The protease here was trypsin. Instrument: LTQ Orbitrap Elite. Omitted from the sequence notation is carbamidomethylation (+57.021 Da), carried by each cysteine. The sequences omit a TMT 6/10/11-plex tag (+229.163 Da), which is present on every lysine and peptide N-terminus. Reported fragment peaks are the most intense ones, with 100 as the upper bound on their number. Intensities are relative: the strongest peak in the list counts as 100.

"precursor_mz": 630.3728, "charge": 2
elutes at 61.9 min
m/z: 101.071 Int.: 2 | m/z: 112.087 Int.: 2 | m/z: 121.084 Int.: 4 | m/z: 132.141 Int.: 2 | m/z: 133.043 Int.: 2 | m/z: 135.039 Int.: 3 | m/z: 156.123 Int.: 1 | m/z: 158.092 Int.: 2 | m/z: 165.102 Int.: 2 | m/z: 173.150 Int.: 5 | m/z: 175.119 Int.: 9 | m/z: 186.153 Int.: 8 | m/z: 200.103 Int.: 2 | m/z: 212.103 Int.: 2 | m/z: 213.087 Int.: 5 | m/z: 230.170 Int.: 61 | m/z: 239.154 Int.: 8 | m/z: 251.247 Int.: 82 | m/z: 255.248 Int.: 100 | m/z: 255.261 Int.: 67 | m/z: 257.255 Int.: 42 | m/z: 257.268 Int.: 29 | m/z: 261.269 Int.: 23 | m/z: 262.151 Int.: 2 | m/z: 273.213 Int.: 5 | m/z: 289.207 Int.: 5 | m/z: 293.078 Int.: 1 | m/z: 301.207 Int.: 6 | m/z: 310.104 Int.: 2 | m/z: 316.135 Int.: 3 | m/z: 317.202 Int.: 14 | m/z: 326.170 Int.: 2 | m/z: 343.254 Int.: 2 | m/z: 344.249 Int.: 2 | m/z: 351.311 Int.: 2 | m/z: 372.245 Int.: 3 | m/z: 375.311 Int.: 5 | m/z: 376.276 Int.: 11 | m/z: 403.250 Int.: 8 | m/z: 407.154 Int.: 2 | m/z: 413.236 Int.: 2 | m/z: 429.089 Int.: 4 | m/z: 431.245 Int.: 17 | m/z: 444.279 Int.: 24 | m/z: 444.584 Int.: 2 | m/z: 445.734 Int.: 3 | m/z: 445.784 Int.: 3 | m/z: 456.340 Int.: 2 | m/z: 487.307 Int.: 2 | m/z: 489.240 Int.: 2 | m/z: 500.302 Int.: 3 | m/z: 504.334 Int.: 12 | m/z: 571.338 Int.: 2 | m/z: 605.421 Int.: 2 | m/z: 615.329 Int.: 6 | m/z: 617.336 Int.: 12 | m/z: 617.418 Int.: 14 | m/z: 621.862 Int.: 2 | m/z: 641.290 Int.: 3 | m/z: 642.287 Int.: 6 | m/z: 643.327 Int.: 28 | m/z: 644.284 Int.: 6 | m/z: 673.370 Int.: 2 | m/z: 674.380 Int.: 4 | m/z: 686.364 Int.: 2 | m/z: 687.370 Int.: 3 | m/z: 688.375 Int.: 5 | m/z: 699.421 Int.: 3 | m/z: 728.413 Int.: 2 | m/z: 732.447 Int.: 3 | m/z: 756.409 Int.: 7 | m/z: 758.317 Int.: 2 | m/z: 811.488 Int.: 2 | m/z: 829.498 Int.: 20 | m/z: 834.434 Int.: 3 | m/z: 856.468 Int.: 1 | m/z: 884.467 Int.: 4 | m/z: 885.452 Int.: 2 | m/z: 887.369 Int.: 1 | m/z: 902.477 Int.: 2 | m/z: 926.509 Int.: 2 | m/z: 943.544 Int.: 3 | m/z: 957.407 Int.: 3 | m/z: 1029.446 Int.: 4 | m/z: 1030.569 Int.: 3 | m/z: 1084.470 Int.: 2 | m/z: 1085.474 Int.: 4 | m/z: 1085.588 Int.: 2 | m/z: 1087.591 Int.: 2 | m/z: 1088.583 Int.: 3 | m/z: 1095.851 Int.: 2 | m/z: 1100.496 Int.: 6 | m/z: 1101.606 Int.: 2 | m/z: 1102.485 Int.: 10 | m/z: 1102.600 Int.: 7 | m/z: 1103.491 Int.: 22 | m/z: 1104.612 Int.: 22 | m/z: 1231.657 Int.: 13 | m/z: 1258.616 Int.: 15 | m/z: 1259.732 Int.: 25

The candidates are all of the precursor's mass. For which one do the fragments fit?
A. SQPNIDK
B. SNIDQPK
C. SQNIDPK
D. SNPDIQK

Answer: D, SNPDIQK. Ion types: b and y; matched: 4 for A, 6 for B, 4 for C and 11 for D.

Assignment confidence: near certain
Peaks accounted for:
101.07,imm Q
230.17,intact tag
289.21,a(1)
317.20,b(1)
376.28,y(1)
403.25,a(2)
413.24,b(2)-H2O
431.25,b(2)
487.31,y(2)-NH3
500.30,a(3)
504.33,y(2)
615.33,a(4)
617.42,y(3)
621.86,precursor-NH3(2+)
643.33,b(4)
728.41,a(5)
732.45,y(4)
756.41,b(5)
811.49,y(5)-H2O
829.50,y(5)
856.47,a(6)
884.47,b(6)
926.51,y(6)-NH3
943.54,y(6)
1259.73,precursor